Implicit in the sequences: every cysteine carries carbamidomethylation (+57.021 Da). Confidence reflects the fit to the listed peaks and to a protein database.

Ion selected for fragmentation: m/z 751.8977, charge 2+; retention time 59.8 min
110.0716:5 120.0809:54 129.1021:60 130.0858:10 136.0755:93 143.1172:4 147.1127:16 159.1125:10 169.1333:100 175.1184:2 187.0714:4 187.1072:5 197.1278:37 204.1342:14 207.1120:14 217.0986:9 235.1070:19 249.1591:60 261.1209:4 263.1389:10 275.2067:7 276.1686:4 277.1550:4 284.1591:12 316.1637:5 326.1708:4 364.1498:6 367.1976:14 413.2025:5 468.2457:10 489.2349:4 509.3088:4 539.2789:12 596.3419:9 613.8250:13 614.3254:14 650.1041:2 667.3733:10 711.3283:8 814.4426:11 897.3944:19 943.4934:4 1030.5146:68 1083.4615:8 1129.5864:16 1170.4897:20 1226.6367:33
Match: YIPVSEFASSFKK
Confidence: 0.99
Formula: C72H107N15O20
Monoisotopic mass: 1501.7817 Da
Precursor mass error: -0.6 ppm
Cleavages seen: 10 of 12
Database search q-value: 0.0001
Precursor neutral mass: 1501.781 Da
Fragment matches: y1 = 147.11, y2 = 275.21, y4 = 509.31, y5 = 596.34, y6 = 667.37, y7 = 814.44, y8 = 943.49, y9 = 1030.51, y10 = 1129.59, y11 = 1226.64, y11++ = 613.83, b2 = 277.16, y1-H2O = 129.10, y1-NH3 = 130.09, a2 = 249.16, VS-CO internal = 159.11, PV-CO internal = 169.13, VS internal = 187.11, PV internal = 197.13, FK internal = 276.17, PVS internal = 284.16, SEF internal = 364.15, PVSE internal = 413.20, F immonium = 120.08, Y immonium = 136.08, y11++ iso1 = 614.33
Looks chimeric with: FSVSGEGEGDATYGK, 2+, precursor 752.33. Ions: y2 = 204.13, b2 = 235.11, y3 = 367.20, y4 = 468.25, y5 = 539.28, y7 = 711.33, y9 = 897.39, y11 = 1083.46, y12 = 1170.49

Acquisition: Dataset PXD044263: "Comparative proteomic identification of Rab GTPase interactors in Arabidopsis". Derived from Arabidopsis thaliana. Sample conditions: strain: Col-0; material: roots; treatment: naphthyl acetic acid; dose: 5 µM; time: 3 days after treatment (17 days growth); medium: 0.3x Murashige and Skoog, 1% sucrose, liquid; extract: anti-GFP co-immunoprecipitation of crosslinked microsomes. The protein sample was treated with trypsin for digestion. The instrument was Q Exactive.